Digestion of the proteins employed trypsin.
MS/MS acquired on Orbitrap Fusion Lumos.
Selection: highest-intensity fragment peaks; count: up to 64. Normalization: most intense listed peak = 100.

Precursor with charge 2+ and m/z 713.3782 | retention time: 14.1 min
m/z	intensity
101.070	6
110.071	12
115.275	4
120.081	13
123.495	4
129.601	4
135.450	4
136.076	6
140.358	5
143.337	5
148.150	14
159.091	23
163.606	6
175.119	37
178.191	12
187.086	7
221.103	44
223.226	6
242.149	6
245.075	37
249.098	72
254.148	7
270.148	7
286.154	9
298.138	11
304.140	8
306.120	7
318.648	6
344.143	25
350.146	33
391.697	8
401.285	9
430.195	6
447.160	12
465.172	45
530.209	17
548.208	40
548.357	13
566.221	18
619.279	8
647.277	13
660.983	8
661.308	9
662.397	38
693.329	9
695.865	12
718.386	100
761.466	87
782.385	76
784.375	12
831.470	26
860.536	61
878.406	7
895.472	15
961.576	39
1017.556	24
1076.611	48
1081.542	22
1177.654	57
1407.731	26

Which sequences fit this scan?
{"[Gln->pyro-Glu]-QHTDTVVNFLIR": "99%"}

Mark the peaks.
- 175.119: y1
- 401.285: y3
- 548.357: y4
- 662.397: y5
- 761.466: y6
- 860.536: y7
- 961.576: y8
- 1076.611: y9
- 1177.654: y10
- 249.098: b2
- 350.146: b3
- 465.172: b4
- 566.221: b5
- 878.406: b8
- 447.160: b4-H2O
- 548.208: b5-H2O
- 647.277: b6-H2O
- 221.103: a2
- 101.070: Q immonium
- 110.071: H immonium
- 120.081: F immonium

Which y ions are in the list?
y1, y3, y4, y5, y6, y7, y8, y9 and y10.